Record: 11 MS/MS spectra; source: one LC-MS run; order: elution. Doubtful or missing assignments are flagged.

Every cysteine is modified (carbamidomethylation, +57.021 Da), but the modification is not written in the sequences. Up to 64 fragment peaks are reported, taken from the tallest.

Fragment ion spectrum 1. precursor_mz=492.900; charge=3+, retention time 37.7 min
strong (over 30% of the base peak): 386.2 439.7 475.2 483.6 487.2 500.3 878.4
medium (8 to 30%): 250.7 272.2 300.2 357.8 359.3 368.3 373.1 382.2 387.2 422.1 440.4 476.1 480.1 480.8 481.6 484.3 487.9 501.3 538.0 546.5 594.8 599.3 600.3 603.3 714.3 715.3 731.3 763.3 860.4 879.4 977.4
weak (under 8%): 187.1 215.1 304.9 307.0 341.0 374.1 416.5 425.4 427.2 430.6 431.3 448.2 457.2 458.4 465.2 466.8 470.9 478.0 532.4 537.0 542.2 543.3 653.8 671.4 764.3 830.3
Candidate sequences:
- FYHDSLDVNNPR [99%]
Bonds covered: 6 of 11
Fragment annotation:
  500.3 y4
  487.2 precursor-H2O^3
  439.7 b7^2
  386.2 y3
  878.4 b7
  272.2 y2
  546.5 b9^2
  501.3 y4+i
  599.3 y5
  714.3 y6
  603.3 b10^2
  368.3 y3-H2O
  300.2 y5^2
  879.4 b7+i
  763.3 b6
  357.8 y6^2
  860.4 b7-H2O
  977.4 b8
  382.2 b6^2
  600.3 y5+i
  715.3 y6+i
  250.7 y4^2
  387.2 y3+i
  764.3 b6+i
  448.2 b3

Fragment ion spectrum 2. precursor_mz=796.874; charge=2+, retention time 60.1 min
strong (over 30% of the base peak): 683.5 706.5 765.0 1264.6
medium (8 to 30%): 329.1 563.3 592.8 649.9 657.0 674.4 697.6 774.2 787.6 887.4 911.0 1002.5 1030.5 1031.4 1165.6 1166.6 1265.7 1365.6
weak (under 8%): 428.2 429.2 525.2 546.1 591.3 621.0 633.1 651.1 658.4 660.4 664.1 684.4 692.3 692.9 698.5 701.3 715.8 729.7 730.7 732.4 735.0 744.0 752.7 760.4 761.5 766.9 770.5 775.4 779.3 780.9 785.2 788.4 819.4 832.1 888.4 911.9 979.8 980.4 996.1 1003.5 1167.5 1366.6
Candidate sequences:
- LNPTHPNIDYVM[+15.9949]Y [99%]
Bonds covered: 9 of 12
Fragment annotation:
  706.5 b12^2
  683.5 y11^2
  1264.6 b11
  1265.7 b11+i
  1030.5 y8
  329.1 y2
  1165.6 b10
  563.3 b5
  1002.5 b9
  887.4 b8
  1031.4 y8+i
  674.4 y11-H2O^2
  1365.6 y11
  787.6 precursor-H2O^2
  1166.6 b10+i
  428.2 y3
  591.3 y4
  1366.6 y11+i
  1003.5 b9+i
  819.4 y6
  660.4 b6
  888.4 b8+i

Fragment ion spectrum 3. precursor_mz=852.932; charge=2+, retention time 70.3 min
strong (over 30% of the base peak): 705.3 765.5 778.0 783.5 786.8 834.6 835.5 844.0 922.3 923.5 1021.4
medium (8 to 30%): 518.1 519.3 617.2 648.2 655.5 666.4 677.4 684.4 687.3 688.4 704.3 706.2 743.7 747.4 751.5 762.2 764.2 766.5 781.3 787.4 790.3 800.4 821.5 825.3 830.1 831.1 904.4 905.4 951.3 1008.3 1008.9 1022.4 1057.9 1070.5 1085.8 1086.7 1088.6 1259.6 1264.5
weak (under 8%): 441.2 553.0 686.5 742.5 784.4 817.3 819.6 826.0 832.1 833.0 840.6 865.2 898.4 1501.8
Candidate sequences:
- IITIGSVVGTM[+15.9949]GNGGQAN [90%]
Bonds covered: 8 of 17
Fragment annotation:
  922.3 y10
  844.0 precursor-H2O^2
  765.5 b8-H2O
  1021.4 y11
  783.5 b8
  923.5 y10+i
  666.4 b7-H2O
  684.4 b7
  617.2 y7
  764.2 y8
  1088.6 b11
  1022.4 y11+i
  1264.5 y14
  1259.6 b13
  1070.5 b11-H2O
  766.5 b8-H2O+i
  1501.8 b16
  784.4 b8+i
  441.2 b4
  865.2 y9
  840.6 b9

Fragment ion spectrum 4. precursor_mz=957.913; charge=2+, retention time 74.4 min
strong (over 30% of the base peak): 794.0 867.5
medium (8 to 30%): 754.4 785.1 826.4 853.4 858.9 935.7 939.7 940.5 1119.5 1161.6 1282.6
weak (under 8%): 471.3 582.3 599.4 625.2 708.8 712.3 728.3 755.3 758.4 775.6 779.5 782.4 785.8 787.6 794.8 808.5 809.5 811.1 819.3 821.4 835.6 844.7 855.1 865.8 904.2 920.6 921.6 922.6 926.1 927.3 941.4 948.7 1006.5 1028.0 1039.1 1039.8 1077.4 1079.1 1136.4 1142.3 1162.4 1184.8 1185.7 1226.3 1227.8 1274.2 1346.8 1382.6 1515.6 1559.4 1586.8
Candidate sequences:
- GIM[+15.9949]EGEYDHLPEQAFY [50%]
Fragment annotation:
  867.5 y7
  794.0 b14^2
  785.1 b14-H2O^2
  1161.6 b10
  1282.6 y10
  1119.5 y9
  754.4 y6
  1515.6 b13
  1586.8 b14

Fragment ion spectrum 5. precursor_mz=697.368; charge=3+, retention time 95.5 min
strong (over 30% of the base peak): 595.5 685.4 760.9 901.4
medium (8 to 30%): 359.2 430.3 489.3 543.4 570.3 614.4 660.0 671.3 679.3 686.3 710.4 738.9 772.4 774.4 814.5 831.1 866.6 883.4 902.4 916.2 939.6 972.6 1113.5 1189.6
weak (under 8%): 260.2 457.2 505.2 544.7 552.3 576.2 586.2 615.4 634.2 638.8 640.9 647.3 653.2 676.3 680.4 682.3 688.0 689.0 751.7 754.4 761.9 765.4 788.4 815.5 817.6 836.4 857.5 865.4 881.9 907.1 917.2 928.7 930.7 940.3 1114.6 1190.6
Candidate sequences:
- LVDEITTEPDYEAALAVLK [99%]
Bonds covered: 16 of 18
Fragment annotation:
  595.5 y11^2
  760.9 y14^2
  901.4 b8
  685.4 y7
  916.2 b17^2
  774.4 b14^2
  570.3 b5
  939.6 y17^2
  866.6 b16^2
  614.4 y6
  972.6 b18^2
  883.4 b8-H2O
  430.3 y4
  1189.6 y11
  660.0 y12^2
  831.1 b15^2
  543.4 y5
  902.4 b8+i
  814.5 y8
  359.2 y3
  738.9 b13^2
  671.3 b6
  686.3 y7+i
  772.4 b7
  489.3 y9^2
  1113.5 b10
  710.4 y13^2
  857.5 b16-H2O^2
  638.8 b11^2
  754.4 b7-H2O
  1190.6 y11+i
  817.6 y15^2
  615.4 y6+i
  765.4 b14-H2O^2
  815.5 y8+i
  552.3 b5-H2O
  881.9 y16^2
  457.2 b4
  260.2 y2
  1114.6 b10+i

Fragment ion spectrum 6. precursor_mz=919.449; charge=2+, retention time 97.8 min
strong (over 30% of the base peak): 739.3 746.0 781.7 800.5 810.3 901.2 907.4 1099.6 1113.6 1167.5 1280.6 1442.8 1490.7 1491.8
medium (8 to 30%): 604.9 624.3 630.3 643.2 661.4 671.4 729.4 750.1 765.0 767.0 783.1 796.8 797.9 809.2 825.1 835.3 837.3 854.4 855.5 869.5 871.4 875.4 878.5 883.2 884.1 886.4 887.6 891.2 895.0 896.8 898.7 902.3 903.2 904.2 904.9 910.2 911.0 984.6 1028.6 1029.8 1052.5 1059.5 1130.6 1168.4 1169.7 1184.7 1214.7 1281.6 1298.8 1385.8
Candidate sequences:
- M[+31.9898]IAPILDEIADEYQGK [85%]
Bonds covered: 8 of 15
Fragment annotation:
  746.0 y13^2
  1490.7 y13
  781.7 y14^2
  1280.6 y11
  810.3 y7
  739.3 y6
  1491.8 y13+i
  1167.5 y10
  1099.6 b10
  1028.6 b9
  1052.5 y9
  624.3 y5
  671.4 b6
  1168.4 y10+i
  1214.7 b11
  1281.6 y11+i

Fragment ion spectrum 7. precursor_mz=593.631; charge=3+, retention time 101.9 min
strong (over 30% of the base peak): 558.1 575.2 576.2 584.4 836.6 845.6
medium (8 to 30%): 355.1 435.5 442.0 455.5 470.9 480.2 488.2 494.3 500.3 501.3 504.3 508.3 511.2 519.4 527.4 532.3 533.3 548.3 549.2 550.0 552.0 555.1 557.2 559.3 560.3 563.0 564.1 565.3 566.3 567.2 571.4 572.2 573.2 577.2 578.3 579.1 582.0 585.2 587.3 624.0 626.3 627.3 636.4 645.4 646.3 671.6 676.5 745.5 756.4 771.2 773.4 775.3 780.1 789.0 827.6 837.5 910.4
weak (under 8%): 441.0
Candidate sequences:
- GTEIVANAIADSEAFSIA [85%]
Bonds covered: 9 of 17
Fragment annotation:
  836.6 b17-H2O^2
  845.6 b17^2
  571.4 b6
  789.0 b16^2
  435.5 b9^2
  500.3 b5
  470.9 b10^2
  636.4 b13^2
  508.3 y5
  910.4 y9
  745.5 b15^2
  756.4 b8

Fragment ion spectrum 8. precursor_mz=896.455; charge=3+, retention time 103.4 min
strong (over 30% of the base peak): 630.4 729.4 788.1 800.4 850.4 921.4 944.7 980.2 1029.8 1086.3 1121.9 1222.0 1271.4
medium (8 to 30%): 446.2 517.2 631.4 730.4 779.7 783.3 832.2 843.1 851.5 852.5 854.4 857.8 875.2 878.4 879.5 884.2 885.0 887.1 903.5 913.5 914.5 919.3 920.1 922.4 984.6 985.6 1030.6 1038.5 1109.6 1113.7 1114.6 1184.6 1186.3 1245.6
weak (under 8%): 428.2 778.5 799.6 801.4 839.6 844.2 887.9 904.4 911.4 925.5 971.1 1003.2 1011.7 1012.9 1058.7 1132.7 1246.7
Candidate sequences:
- TAVGDEGGYAPNLGSNAEALAVIAEAVK [90%]
Bonds covered: 16 of 27
Fragment annotation:
  1029.8 y21^2 or b22^2
  1086.3 b23^2
  1271.4 b27^2
  1121.9 b24^2
  980.2 b21^2
  921.4 b10
  1222.0 b26^2
  800.4 y8
  729.4 y7
  788.1 b17^2
  630.4 y6
  944.7 b20^2
  850.4 b9
  884.2 y18^2
  517.2 y5
  446.2 y4
  1113.7 y11
  984.6 y10
  1186.3 b25^2
  913.5 y9
  903.5 b10-H2O
  730.4 y7+i
  851.5 b9+i
  1184.6 y12
  1245.6 b13
  922.4 b10+i
  985.6 y10+i
  1114.6 y11+i
  914.5 y9+i
  631.4 y6+i
  1246.7 b13+i
  778.5 y16^2
  428.2 y4-H2O
  801.4 y8+i
  904.4 b10-H2O+i
  1132.7 b12
  971.1 b21-H2O^2

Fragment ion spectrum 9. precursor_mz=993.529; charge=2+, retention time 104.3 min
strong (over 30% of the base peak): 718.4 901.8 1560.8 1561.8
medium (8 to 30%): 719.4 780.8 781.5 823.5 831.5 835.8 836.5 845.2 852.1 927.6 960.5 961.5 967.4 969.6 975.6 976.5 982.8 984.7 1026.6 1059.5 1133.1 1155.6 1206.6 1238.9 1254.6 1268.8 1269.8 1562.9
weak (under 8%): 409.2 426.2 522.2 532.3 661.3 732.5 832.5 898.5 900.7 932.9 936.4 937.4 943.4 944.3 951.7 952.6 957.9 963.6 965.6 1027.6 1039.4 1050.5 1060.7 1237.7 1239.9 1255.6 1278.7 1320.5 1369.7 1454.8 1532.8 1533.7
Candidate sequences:
- AILQPEQFVEIGESLANK [99%]
Bonds covered: 11 of 17
Fragment annotation:
  1560.8 y14
  1561.8 y14+i
  901.8 y16^2
  718.4 y7
  960.5 y9
  845.2 y15^2
  780.8 y14^2
  1268.8 b11
  961.5 y9+i
  984.7 precursor-H2O^2
  1026.6 b9
  831.5 y8
  1155.6 b10
  1206.6 y11
  1059.5 y10
  927.6 b8
  1269.8 b11+i
  719.4 y7+i
  1027.6 b9+i
  532.3 y5
  409.2 b4-NH3
  426.2 b4
  732.5 y13^2
  832.5 y8+i
  1454.8 b13
  661.3 y6

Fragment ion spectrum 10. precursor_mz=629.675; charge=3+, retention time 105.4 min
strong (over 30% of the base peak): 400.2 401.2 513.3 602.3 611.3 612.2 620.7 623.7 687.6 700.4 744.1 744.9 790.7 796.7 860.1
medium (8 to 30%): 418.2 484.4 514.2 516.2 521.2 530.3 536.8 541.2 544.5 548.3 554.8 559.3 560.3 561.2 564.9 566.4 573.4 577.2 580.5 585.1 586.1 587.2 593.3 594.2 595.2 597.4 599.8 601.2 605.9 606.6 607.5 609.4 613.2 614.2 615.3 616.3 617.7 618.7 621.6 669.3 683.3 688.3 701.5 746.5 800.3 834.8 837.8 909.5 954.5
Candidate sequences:
- LFLM[+15.9949]PLEEVEGVLPGAR at M+1 [80%]
Fragment annotation:
  744.1 b13^2
  687.6 b12^2
  400.2 y4
  513.3 y5
  623.7 precursor-H2O^3
  669.3 y7
  609.4 b10^2
  521.2 b4
  683.3 y13^2

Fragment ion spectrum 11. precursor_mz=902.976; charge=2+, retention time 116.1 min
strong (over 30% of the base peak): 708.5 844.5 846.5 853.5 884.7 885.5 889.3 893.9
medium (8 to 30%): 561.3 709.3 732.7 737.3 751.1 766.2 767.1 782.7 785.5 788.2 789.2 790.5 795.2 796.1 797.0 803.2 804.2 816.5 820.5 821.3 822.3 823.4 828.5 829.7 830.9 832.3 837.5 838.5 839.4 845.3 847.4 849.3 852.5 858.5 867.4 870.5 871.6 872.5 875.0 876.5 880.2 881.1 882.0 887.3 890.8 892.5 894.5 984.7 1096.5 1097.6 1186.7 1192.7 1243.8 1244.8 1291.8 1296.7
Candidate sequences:
- EAAIQ[+0.9840]VSNVAIFNAATGK [95%]
Bonds covered: 6 of 17
Fragment annotation:
  893.9 precursor-H2O^2
  708.5 y7
  561.3 y6
  892.5 y9
  1192.7 y12
  984.7 b10
  821.3 y8
  709.3 y7+i
  1291.8 y13

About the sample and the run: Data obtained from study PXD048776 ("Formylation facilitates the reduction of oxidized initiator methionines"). The sample was obtained from Escherichia coli. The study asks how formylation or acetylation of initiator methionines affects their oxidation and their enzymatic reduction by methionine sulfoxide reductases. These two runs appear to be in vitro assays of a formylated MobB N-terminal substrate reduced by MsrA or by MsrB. Experimental condition: method: C18 nanoLC, Orbitrap Fusion Lumos, positive mode, DDA CID. The proteins had been digested by trypsin. The technique used to fragment the peptides was CID. Fragment m/z values are accurate only to about 0.5.